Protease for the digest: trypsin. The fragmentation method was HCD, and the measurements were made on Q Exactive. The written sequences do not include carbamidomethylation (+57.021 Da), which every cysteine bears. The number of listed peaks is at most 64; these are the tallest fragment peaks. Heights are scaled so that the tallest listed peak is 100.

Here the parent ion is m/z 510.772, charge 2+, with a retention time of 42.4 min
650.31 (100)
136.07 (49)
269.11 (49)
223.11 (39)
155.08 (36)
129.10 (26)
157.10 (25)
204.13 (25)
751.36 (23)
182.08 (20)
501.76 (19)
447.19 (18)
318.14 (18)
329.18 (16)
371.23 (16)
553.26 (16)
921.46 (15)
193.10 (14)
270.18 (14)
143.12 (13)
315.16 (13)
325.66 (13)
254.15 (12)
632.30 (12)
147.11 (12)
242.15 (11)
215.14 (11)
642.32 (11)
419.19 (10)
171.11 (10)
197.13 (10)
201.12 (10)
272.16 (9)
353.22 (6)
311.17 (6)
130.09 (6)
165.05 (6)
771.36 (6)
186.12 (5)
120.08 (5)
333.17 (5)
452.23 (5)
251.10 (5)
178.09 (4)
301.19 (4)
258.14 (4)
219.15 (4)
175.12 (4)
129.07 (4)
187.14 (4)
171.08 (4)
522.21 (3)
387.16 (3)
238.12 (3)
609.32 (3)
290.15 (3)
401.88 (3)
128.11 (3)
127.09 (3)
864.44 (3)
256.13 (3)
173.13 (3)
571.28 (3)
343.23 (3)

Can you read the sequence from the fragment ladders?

The 2+ precursor at m/z 510.772 corresponds to a neutral mass of 1019.529 Da.

From the C-terminus, the y series, with water plus one proton (19.018) as its origin:
y1 147.11: +128.09 = K
y2 204.13: +57.02 = G
y3 333.17: +129.04 = E
y5 553.26: +220.09 = a gap that fits G + Y (order open)
y6 650.31: +97.05 = P
y7 751.36: +101.05 = T
y8 864.44: +113.08 = L/I
y9 921.46: +57.02 = G
End of the y ladder to MH+: 99.08 = V

Beginning at a proton (1.007), read the b ions from the N-terminus:
b(n) 157.10: +156.09 = a gap that fits R, or G + V (order open)
b(n) 270.18: +113.08 = L/I
b(n) 371.23: +101.05 = T

Together the steps give VGLTP<220.09>EGK, with each open stretch written as its mass. Any L could be I.

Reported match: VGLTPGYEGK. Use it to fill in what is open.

220.09 = GY (calculated 220.085)
Total: 1019.529 Da calculated, 1019.529 Da from the precursor.

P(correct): 0.99
Assignments:
mz,ion
147.11,y1
204.13,y2
333.17,y3
553.26,y5
650.31,y6
325.66,y6(2+)
751.36,y7
864.44,y8
921.46,y9
157.10,b2
270.18,b3
371.23,b4
130.09,y1-17
186.12,y2-18
315.16,y3-18
632.30,y6-18
452.23,y9-18(2+)
353.22,b4-18
129.10,a2
343.23,a4
501.76,precursor-18(2+)
127.09,int(PG-28)
143.12,int(GL-28)
155.08,int(PG)
171.11,int(GL)
187.14,int(LT-28)
197.13,int(LT-18)
215.14,int(LT)
238.12,int(TPG-18)
254.15,int(GLT-18)
256.13,int(TPG)
272.16,int(GLT)
318.14,int(PGY)
419.19,int(TPGY)
447.19,int(PGYE)
136.07,immonium Y